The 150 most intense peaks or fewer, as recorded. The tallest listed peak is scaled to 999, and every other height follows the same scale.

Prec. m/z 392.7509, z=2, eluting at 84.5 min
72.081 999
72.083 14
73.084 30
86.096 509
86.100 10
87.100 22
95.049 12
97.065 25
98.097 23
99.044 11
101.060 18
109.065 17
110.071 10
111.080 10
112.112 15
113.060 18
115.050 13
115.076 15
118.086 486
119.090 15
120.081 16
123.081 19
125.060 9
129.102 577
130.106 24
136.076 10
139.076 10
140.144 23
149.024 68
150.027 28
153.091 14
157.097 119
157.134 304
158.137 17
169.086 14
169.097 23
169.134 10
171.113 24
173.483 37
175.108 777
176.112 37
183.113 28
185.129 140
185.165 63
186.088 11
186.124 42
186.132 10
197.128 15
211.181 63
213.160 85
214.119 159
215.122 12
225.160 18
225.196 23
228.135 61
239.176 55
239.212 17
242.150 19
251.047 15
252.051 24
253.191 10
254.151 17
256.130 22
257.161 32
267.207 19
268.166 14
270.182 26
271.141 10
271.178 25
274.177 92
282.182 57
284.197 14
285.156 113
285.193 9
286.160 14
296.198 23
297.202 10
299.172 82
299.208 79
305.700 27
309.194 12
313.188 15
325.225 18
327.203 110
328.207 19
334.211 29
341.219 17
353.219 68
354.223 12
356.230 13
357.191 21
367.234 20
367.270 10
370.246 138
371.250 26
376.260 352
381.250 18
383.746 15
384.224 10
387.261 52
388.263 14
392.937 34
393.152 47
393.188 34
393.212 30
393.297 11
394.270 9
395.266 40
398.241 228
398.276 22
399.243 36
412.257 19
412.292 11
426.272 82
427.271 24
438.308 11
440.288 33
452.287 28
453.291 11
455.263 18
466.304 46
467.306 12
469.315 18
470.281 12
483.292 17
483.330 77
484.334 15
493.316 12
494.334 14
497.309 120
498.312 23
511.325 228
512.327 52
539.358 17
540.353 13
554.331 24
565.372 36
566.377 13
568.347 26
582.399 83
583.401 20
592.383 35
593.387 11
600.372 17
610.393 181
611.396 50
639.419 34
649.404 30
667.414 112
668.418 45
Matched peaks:
72.081,imm. V
73.084,imm. V 13C
86.096,imm. L/I
87.100,imm. L/I 13C
115.050,int. GG
118.086,y1
119.090,y1 13C
157.097,y2-H2O
157.134,a2
158.137,a2 13C
171.113,int. LG
175.108,y2
176.112,y2 13C
185.129,b2
185.165,int. VL-CO
213.160,int. VL
214.119,int. GGV
215.122,int. GGV 13C
228.135,int. LGG
242.150,b3
270.182,int. GVL
271.178,a4
274.177,y3
299.172,b4
327.203,int. LGGV
328.207,int. LGGV 13C
370.246,a5
371.250,a5 13C
383.746,parent-H2O++
387.261,y4
388.263,y4 13C
398.241,b5
399.243,b5 13C
483.330,a6
484.334,a6 13C
493.316,b6-H2O
511.325,b6
512.327,b6 13C
582.399,a7
583.401,a7 13C
592.383,b7-H2O
593.387,b7-H2O 13C
600.372,y7
610.393,b7
611.396,b7 13C
639.419,a8
649.404,b8-H2O
667.414,b8
668.418,b8 13C
Likeliest peptide: ALGGVLVGV
Probability: 98%
Molecular formula: C36H65N9O10
Theoretical neutral mass: 783.4854 Da
Error: +2.3 ppm
Explained intensity: 63%
Bonds covered: 7 of 8
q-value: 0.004
Source protein: Sodium/hydrogen exchanger 1 (SLC9A1, P19634)
Neutral mass: 783.487 Da

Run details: organism=Homo sapiens. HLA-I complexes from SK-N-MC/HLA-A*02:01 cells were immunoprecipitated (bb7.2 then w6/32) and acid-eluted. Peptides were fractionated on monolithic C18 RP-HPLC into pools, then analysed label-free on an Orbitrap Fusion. Experimental condition: run type: fraction series; strain: SK-N-MC expressing HLA-A*02:01; material: cells; health: Ewing sarcoma; treatment: interferon gamma; dose: 100 IU/mL; time: 24 h; extract: HLA class I peptides (bb7.2 immunoprecipitation); fraction: 4. The experiment did not involve protease digestion of the sample. Run on Orbitrap Fusion, fragmented with HCD.